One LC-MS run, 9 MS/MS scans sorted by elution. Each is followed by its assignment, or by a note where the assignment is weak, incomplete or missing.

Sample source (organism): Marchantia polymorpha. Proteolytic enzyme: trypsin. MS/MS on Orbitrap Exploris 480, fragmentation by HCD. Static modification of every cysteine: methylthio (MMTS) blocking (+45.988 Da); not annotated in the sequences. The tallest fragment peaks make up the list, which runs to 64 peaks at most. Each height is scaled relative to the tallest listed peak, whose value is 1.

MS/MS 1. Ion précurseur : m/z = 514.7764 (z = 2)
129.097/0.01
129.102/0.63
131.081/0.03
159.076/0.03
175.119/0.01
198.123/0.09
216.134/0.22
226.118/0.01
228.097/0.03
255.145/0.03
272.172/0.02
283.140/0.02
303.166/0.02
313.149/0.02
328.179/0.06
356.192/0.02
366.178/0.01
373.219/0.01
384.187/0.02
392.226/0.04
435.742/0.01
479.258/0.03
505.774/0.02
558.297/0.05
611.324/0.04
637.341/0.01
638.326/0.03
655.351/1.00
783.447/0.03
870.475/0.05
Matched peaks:
175.119,y1
272.172,y2
373.219,y3
558.297,y5
655.351,y6
328.179,y6^2
783.447,y7
392.226,y7^2
870.475,y8
435.742,y8^2
479.258,y9^2
159.076,b2
255.145,y2-NH3
637.341,y6-H2O
228.097,b3-H2O
356.192,b4-H2O
638.326,b7-H2O
131.081,a2
505.774,precursor-H2O^2
198.123,int SK-H2O
216.134,int SK
283.140,int PGQ
303.166,int SSK
384.187,int PGQT
Peptide call: ASSKPGQTPR (99%)
Neutral mass: 1027.538 Da
Peptide ends: one end was not made by the enzyme
Order taken from the database: G6-Q7

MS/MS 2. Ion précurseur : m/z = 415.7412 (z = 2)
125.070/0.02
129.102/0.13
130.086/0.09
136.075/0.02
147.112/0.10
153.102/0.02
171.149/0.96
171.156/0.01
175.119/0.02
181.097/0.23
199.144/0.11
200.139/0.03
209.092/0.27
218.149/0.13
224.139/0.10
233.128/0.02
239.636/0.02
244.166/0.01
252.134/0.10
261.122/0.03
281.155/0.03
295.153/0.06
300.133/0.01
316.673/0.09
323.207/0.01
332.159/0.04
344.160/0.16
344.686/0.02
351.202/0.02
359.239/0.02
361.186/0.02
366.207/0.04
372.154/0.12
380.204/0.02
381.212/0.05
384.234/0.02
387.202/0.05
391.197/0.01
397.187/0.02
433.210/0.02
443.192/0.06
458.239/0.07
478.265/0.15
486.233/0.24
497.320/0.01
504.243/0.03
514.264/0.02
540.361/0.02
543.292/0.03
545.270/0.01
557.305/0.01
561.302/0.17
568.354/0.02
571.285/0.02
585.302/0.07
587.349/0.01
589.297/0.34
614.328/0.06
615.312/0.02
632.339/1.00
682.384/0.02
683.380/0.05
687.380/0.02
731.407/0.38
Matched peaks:
147.112,y1
218.149,y2
381.212,y3
478.265,y4
239.636,y4^2
561.302,y5
281.155,y5^2
632.339,y6
316.673,y6^2
731.407,y7
366.207,y7^2
199.144,b2
129.102,y1-H2O
130.086,y1-NH3
200.139,y2-H2O
543.292,y5-H2O
614.328,y6-H2O
615.312,y6-NH3
171.149,a2
153.102,int T[Dehydrated]P-CO
181.097,int T[Dehydrated]P
233.128,int PY-CO
252.134,int AT[Dehydrated]P
261.122,int PY
332.159,int PYA
344.160,int T[Dehydrated]PY
351.202,int VAT[Dehydrated]P
136.075,imm. Y
Peptide call: VVAT[Dehydrated]PYAK (90%)
Neutral mass: 829.468 Da
Order taken from the database: none

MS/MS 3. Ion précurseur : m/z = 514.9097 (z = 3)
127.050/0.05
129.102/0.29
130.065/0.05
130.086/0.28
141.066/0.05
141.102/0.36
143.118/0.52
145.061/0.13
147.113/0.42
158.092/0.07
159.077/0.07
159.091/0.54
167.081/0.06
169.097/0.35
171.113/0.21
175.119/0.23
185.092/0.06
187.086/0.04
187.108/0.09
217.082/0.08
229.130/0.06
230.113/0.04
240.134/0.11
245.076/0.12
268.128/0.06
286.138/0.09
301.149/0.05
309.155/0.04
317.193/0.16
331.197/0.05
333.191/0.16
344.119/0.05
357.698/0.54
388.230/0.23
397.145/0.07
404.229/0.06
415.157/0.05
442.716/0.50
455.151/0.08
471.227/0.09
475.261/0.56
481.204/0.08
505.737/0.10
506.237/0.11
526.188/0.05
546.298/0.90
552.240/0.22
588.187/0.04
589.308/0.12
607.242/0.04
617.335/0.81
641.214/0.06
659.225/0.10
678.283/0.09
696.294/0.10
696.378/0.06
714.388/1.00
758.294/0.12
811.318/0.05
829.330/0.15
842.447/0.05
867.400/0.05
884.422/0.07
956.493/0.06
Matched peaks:
175.119,y1
317.193,y3
388.230,y4
475.261,y5
546.298,y6
617.335,y7
714.388,y8
357.698,y8^2
842.447,y10
956.493,y12
171.113,b2
286.138,b3
758.294,b9
829.330,b10
158.092,y1-NH3
229.130,y2-NH3
696.378,y8-H2O
268.128,b3-H2O
811.318,b10-H2O
143.118,a2
141.066,int AS-H2O
141.102,int AP-CO
159.077,int AS
169.097,int AP
217.082,int DE-CO
230.113,int AAS
240.134,int APA
245.076,int DE
301.149,int AASA
Peptide call: AVDEN[Deamidated]GGGGAPAASAAAR (95%)
Taxon: Marchantia polymorpha
Neutral mass: 1541.707 Da
Order taken from the database: A1-V2, E4-G6

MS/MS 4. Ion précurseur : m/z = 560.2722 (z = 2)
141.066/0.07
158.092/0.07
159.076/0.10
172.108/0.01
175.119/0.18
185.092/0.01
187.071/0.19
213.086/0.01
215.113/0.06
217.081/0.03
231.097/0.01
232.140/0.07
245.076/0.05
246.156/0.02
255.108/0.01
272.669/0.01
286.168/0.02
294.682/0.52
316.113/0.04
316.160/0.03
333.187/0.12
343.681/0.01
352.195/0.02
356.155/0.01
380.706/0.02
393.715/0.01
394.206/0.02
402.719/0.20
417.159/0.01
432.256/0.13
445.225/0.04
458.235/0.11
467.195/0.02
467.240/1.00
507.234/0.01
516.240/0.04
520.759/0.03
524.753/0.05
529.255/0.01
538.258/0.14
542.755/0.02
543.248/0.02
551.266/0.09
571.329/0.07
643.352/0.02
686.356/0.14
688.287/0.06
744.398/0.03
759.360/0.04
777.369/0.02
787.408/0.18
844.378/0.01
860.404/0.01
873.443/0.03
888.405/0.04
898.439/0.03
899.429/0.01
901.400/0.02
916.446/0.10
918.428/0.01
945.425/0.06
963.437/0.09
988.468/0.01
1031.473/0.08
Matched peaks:
175.119,y1
232.140,y2
333.187,y3
432.256,y4
294.682,y5^2
352.195,y6^2
402.719,y7^2
467.240,y8^2
524.753,y9^2
187.071,b2
316.113,b3
417.159,b4
688.287,b6
888.405,b8
945.425,b9
158.092,y1-NH3
215.113,y2-NH3
316.160,y3-NH3
571.329,y5-NH3
286.168,y5-NH3^2
686.356,y6-NH3
343.681,y6-NH3^2
787.408,y7-NH3
393.715,y7-H2O^2
394.206,y7-NH3^2
916.446,y8-NH3
458.235,y8-H2O^2
1031.473,y9-NH3
516.240,y9-NH3^2
159.076,a2
860.404,a8
551.266,precursor-H2O^2
213.086,int ET-H2O
217.081,int TD
231.097,int ET
245.076,int DE
Peptide call: ADETDRVTGR (99%)
Neutral mass: 1118.530 Da
Peptide ends: one end was not made by the enzyme
Order taken from the database: none

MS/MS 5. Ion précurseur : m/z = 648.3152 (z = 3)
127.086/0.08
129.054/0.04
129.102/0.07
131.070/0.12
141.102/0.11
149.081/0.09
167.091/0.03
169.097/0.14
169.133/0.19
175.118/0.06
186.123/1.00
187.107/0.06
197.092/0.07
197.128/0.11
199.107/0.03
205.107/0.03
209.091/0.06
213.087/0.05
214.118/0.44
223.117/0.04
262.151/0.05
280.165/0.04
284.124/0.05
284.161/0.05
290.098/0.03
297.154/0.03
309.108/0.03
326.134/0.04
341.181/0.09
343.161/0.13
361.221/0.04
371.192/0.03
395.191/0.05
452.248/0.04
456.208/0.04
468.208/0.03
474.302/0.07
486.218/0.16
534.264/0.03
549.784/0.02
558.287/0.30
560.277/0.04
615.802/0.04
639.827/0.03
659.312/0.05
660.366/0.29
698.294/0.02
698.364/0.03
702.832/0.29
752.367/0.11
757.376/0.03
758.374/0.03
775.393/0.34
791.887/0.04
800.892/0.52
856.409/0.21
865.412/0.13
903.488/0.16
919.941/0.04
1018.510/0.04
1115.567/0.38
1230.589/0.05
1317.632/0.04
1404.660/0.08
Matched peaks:
175.118,y1
262.151,y2
361.221,y3
474.302,y4
660.366,y6
775.393,y7
903.488,y8
452.248,y8^2
1018.510,y9
1115.567,y10
558.287,y10^2
1230.589,y11
615.802,y11^2
1317.632,y12
659.312,y12^2
1404.660,y13
702.832,y13^2
752.367,y14^2
800.892,y15^2
534.264,y15^3
865.412,y16^2
214.118,b2
343.161,b3
757.376,y7-H2O
758.374,y7-NH3
791.887,y15-H2O^2
856.409,y16-H2O^2
197.092,b2-NH3
326.134,b3-NH3
186.123,a2
169.097,int VS-H2O
169.133,int PV-CO
187.107,int VS
197.128,int PV
213.087,int DP
284.161,int PVS
290.098,int SSD
341.181,int PDK
371.192,int PVSS
456.208,int DPDK
486.218,int PVSSD
Peptide call: NVEPVSSDPDKN[Deamidated]GELVSR (99%)
Taxon: Marchantia polymorpha
Neutral mass: 1941.924 Da
Order taken from the database: N1-V2, G13-E14

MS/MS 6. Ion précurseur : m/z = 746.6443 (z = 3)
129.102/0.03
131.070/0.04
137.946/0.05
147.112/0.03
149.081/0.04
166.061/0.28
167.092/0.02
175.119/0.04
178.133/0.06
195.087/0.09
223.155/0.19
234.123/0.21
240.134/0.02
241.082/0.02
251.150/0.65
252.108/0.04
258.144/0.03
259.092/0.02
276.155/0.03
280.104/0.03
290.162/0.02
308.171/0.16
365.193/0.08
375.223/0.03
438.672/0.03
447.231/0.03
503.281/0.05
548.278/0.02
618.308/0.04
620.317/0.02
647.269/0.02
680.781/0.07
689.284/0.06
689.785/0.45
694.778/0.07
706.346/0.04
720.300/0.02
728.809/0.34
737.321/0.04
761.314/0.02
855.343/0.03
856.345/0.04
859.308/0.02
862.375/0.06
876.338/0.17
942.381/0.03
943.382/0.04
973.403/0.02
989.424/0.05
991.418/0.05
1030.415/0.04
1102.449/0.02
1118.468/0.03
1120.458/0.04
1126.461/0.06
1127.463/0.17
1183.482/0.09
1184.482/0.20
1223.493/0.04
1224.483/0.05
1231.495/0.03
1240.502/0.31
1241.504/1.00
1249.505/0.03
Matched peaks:
147.112,y1
276.155,y2
375.223,y3
503.281,y5
618.308,y6
862.375,y8
991.418,y9
1120.458,y10
1249.505,y11
258.144,b2
647.269,b5
761.314,b6
876.338,b7
438.672,b7^2
989.424,b8
1118.468,b9
129.102,y1-H2O
973.403,y9-H2O
1102.449,y10-H2O
1231.495,y11-H2O
240.134,b2-H2O
859.308,b7-NH3
Peptide call: KEEEMNDIEEEDEDGAVEK (90%)
Neutral mass: 2236.911 Da
Peptide ends: one end was not made by the enzyme
Order taken from the database: K1-E2, E3-M5, D12-E13, G15-A16

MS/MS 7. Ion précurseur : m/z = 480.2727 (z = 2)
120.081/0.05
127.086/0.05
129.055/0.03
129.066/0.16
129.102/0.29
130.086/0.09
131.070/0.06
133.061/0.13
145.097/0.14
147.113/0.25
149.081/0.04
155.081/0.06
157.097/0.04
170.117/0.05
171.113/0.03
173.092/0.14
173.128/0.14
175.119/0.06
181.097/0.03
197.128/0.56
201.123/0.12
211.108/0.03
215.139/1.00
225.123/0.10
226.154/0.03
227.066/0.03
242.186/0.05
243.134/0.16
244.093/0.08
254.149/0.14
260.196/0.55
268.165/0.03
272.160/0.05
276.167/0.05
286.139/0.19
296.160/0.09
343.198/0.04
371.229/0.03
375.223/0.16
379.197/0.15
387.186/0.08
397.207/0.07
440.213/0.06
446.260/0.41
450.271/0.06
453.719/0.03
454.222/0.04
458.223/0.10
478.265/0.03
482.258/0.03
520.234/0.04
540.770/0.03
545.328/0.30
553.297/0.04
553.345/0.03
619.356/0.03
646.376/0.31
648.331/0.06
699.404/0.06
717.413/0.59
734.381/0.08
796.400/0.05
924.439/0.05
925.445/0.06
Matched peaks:
147.113,y1
260.196,y2
375.223,y3
446.260,y4
545.328,y5
646.376,y6
717.413,y7
243.134,b2
129.102,y1-H2O
130.086,y1-NH3
242.186,y2-H2O
699.404,y7-H2O
225.123,b2-H2O
296.160,b3-H2O
397.207,b4-H2O
215.139,a2
145.097,int AT-CO
155.081,int AT-H2O
171.113,int VA
173.092,int AT
173.128,int TV-CO
201.123,int TV
254.149,int ATV-H2O
272.160,int ATV
286.139,int VAD
343.198,int ATVA
387.186,int TVAD
Peptide call: EIATVADLK (99%)
Taxon: Marchantia polymorpha
Neutral mass: 958.531 Da
Peptide ends: one end was not made by the enzyme
Order taken from the database: E1-I2

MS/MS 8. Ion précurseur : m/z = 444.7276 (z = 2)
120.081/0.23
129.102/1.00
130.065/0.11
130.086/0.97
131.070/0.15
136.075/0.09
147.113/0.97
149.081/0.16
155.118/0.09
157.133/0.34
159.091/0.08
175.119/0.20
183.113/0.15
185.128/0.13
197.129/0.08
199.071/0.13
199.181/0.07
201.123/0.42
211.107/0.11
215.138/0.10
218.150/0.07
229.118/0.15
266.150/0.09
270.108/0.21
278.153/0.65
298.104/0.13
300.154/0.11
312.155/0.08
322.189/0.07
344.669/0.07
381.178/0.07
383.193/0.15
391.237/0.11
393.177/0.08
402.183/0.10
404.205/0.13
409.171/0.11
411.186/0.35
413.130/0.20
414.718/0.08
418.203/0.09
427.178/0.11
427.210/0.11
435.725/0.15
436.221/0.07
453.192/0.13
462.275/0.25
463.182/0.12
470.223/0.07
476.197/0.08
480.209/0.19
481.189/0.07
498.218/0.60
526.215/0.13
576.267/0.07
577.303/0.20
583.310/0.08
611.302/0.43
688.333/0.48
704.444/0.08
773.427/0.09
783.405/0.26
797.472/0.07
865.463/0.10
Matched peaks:
147.113,y1
278.153,y2
391.237,y3
462.275,y4
577.303,y5
773.427,y7
229.118,b2
312.155,b3
427.178,b4
498.218,b5
611.302,b6
129.102,y1-H2O
130.086,y1-NH3
211.107,b2-H2O
409.171,b4-H2O
480.209,b5-H2O
201.123,a2
470.223,a5
583.310,a6
435.725,precursor-H2O^2
157.133,int AL-CO
185.128,int AL
197.129,int LT[Dehydrated]
199.071,int T[Dehydrated]D
270.108,int T[Dehydrated]DA
300.154,int DAL
383.193,int LT[Dehydrated]DA
Peptide call: DLT[Dehydrated]DALMK (80%) / D[Dehydrated]LTDALMK (5%)
Neutral mass: 887.441 Da

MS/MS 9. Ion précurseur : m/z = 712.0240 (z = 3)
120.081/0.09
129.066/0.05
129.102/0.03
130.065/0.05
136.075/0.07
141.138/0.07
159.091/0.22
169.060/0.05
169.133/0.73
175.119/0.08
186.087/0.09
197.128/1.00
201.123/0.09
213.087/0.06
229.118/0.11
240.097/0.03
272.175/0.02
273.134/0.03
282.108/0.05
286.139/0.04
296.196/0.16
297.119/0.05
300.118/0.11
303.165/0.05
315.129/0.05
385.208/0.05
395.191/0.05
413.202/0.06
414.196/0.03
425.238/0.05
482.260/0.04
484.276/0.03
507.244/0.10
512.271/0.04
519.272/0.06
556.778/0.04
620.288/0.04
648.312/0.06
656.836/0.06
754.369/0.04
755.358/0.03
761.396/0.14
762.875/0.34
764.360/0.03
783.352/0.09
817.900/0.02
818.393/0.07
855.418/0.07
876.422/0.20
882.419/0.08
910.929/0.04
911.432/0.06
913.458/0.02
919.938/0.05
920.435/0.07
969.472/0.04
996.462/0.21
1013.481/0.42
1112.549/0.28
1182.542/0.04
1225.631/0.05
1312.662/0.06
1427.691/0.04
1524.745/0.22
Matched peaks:
175.119,y1
519.272,y4
648.312,y5
761.396,y6
876.422,y7
1013.481,y8
507.244,y8^2
1112.549,y9
556.778,y9^2
1225.631,y10
1312.662,y11
656.836,y11^2
1427.691,y12
1524.745,y13
762.875,y13^2
855.418,y15^2
919.938,y16^2
969.472,y17^2
197.128,b2
296.196,b3
425.238,b4
482.260,b5
996.462,y8-NH3
754.369,y13-NH3^2
817.900,y14-H2O^2
818.393,y14-NH3^2
910.929,y16-H2O^2
911.432,y16-NH3^2
169.133,a2
186.087,int GQ
201.123,int SI
213.087,int PD
229.118,int VE
282.108,int PDS-H2O
286.139,int VEG
297.119,int EGQ-H2O
300.118,int PDS
315.129,int EGQ
413.202,int PDSI
414.196,int VEGQ
512.271,int PDSIV
920.435,y16^2 M+1
Peptide call: [Delta:H(2)C(2)]-VAVEGQPDSIVHDIENMVR (85%)
Neutral mass: 2133.050 Da
Order taken from the database: V1-A2, N16-V18